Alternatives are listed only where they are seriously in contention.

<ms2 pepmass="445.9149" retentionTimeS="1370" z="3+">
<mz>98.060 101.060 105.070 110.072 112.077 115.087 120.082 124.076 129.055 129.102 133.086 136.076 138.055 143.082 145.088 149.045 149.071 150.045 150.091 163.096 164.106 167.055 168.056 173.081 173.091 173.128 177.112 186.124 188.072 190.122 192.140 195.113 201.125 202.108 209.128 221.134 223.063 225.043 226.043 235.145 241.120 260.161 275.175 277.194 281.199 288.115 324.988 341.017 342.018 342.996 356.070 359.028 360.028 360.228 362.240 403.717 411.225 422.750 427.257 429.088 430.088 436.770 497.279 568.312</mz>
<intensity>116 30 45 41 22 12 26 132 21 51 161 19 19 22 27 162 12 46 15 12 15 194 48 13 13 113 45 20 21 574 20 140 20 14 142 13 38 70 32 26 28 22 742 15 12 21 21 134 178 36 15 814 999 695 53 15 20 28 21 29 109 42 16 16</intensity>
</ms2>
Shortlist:
- SIAAATGFVKKDQ - about even
Precursor neutral mass: 1334.723 Da
Fragment assignments:
173.128	a2
120.082	imm F
411.225	y7 2+
201.125	b2
568.312	y11 2+
497.279	y9 2+

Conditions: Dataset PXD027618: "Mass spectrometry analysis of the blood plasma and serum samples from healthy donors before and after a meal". Species sampled: Homo sapiens. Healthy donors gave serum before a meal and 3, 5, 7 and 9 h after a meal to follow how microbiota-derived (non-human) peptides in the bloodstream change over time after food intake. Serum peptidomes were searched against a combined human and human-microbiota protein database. Proteolytic digestion was not part of the sample preparation. Acquired on Q Exactive HF.